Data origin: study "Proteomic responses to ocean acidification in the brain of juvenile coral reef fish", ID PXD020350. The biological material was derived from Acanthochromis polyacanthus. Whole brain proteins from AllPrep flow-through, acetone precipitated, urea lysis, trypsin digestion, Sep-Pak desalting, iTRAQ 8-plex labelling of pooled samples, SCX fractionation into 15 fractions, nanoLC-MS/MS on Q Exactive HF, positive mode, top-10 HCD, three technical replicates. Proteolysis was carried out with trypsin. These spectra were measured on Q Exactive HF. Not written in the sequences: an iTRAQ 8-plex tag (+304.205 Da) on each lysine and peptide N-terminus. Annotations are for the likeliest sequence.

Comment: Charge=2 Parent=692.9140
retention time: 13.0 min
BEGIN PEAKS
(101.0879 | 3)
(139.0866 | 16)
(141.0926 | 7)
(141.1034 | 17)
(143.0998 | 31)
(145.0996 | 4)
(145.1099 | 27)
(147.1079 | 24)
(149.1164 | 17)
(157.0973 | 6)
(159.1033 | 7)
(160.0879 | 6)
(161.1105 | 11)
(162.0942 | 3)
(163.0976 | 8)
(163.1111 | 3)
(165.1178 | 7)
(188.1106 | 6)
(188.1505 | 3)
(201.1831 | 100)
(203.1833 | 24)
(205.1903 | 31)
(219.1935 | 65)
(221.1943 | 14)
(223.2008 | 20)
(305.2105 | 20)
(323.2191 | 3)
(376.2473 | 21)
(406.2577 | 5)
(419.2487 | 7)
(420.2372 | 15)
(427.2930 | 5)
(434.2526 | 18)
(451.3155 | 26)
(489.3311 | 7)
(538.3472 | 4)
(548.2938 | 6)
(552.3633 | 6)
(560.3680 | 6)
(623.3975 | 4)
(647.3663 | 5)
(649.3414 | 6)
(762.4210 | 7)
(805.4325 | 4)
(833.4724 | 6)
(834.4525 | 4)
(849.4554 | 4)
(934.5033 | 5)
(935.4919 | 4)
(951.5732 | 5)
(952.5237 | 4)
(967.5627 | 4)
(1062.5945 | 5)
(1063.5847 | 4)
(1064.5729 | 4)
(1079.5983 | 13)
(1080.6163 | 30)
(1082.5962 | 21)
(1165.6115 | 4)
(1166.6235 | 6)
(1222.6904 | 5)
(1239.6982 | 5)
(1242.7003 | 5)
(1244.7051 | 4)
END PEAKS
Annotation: 451.3155 y1 +K | 552.3633 y2 +T | 623.3975 y3 +A | 951.5732 y6 +NTL | 434.2526 b1 +E | 548.2938 b2 +N | 649.3414 b3 +T | 762.4210 b4 +L | 934.5033 b6 +AT | 406.2577 a1 | 305.2105 intact tag
Match: ENTLATK, 90%
Precursor mass error: -3.5 ppm
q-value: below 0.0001
Precursor neutral mass: 1383.813 Da
Residues the ladder does not order: none